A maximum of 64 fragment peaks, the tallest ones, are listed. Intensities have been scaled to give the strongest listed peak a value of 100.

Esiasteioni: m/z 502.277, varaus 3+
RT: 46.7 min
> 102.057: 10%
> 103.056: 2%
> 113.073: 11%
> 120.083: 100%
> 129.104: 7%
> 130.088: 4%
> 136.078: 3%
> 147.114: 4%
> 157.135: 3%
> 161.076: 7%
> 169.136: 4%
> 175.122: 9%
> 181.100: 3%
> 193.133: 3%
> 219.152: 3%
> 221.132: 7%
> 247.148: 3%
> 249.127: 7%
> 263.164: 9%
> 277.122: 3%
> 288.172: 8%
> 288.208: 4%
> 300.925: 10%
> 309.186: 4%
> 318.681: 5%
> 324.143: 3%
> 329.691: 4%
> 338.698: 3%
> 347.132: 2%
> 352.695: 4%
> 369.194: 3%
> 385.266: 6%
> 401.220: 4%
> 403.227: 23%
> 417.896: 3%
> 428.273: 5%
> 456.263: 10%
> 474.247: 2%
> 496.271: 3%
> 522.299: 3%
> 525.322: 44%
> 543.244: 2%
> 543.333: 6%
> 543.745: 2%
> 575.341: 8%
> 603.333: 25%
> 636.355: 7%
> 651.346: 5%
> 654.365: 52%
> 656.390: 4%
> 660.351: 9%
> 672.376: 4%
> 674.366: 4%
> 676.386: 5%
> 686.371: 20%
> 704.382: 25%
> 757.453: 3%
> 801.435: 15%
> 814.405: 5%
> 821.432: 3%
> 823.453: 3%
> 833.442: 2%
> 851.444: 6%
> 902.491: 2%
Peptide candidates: none found

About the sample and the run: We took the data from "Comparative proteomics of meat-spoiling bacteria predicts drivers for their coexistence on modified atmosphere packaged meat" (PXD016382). Recorded for this sample: material: bacterial cells; medium: meat simulation medium; time: exponential growth phase. The sample was digested using trypsin. Instrument: Q Exactive HF-X (fragmentation by HCD).